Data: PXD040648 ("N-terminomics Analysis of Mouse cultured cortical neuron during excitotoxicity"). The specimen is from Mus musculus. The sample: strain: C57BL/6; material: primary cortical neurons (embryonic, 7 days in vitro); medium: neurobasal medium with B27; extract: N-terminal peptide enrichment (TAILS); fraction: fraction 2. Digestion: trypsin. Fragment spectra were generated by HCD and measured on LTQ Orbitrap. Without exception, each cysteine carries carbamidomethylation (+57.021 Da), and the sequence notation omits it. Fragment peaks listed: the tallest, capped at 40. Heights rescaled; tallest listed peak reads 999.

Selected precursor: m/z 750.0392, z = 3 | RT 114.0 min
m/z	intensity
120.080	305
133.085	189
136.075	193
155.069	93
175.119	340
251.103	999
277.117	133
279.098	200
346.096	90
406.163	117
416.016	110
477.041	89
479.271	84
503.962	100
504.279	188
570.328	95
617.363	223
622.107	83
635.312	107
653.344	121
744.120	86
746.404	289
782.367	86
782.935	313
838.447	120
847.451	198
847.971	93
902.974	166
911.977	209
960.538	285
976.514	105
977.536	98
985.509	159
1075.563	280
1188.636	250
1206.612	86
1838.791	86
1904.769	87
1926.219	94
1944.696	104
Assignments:
175.119	y1 +R
504.279	y4 +ITD
617.363	y5 +I
746.404	y6 +E
960.538	y8 +TI
1075.563	y9 +D
782.935	y13++
847.451	y14++ +E
911.977	y15++ +E
985.509	y16++ +F
279.098	b2 +DY
838.447	y14-H2O++
902.974	y15-H2O++
976.514	y16-H2O++
251.103	a2
277.117	internal FE
406.163	internal FEE
120.080	Imm-F
136.075	Imm-Y
Matches:
1) DYFEEYGK(me2)IDTIEIITDR | 85%
Intensity explained: 68% | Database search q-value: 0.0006 | Protein's organism: Mus musculus | Order taken from the database: D1-Y2, Y6-I9, T11-I12, I15-D17